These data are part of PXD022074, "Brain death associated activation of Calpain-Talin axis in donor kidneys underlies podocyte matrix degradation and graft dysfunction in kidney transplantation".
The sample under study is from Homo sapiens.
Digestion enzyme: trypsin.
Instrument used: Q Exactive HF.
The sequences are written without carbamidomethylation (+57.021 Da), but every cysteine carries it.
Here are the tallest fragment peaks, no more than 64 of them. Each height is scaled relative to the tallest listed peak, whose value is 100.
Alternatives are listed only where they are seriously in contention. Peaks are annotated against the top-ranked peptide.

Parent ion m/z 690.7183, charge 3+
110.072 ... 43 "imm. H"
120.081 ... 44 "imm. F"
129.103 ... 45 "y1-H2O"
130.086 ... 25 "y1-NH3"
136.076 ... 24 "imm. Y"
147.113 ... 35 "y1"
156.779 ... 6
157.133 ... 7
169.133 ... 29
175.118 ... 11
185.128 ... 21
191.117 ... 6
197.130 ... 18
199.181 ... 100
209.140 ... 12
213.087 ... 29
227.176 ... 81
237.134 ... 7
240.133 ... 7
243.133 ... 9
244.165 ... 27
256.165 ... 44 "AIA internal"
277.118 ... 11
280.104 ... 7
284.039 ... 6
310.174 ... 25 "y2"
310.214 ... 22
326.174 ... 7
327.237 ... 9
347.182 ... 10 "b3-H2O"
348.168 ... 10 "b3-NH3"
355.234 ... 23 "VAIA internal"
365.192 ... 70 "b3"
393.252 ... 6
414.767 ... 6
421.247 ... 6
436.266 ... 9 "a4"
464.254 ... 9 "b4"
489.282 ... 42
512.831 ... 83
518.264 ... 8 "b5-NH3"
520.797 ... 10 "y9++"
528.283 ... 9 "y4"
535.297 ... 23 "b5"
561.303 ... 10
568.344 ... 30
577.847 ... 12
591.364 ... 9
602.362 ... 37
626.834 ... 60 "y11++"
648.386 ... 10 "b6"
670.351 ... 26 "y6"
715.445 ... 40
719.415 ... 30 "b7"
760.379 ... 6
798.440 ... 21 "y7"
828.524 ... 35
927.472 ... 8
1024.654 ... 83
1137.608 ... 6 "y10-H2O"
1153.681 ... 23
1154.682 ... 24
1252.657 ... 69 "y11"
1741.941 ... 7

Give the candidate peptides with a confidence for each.
LNHVAIAVPDLEKAAAFYK
Posterior probability: 99%

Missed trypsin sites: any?
1 skipped, after K13.

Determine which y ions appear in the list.
y1, y2, y4, y6, y7, y9 and y11.

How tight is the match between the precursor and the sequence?
The theoretical m/z is 690.7176, which gives an error of +1.0 ppm.